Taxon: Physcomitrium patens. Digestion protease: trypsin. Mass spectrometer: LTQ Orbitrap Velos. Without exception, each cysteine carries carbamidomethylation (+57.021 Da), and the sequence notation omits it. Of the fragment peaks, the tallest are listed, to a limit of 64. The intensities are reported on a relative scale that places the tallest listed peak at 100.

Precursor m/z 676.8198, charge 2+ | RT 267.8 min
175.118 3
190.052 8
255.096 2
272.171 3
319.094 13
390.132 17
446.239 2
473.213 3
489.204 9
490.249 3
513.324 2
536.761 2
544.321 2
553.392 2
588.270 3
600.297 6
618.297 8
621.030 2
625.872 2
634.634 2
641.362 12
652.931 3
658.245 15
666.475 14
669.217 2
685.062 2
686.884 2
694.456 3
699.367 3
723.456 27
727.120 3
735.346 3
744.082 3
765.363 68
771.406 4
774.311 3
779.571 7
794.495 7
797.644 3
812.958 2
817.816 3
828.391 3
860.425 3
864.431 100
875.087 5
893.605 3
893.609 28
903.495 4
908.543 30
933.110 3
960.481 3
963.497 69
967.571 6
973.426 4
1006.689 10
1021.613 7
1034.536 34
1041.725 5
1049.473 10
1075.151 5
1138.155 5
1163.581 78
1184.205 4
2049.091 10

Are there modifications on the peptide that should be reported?
Yes, specifically acetylation on the N-terminus and oxidation on M1.

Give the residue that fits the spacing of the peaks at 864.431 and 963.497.
Gap: 99.066 | Match: valine (V) | Residue mass: 99.068

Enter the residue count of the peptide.
A total of 10 residues.

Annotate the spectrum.
175.118 = y1; 190.052 = b1; 255.096 = b2-CH4SO; 319.094 = b2; 390.132 = b3; 473.213 = y3-NH3; 489.204 = b4; 588.270 = b5; 618.297 = y4; 765.363 = y5; 864.431 = y6; 963.497 = y7; 1034.536 = y8; 1049.473 = b8; 1163.581 = y9

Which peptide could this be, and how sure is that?
1. (ac)-M(ox)EAVVFQWER (prob. 99%)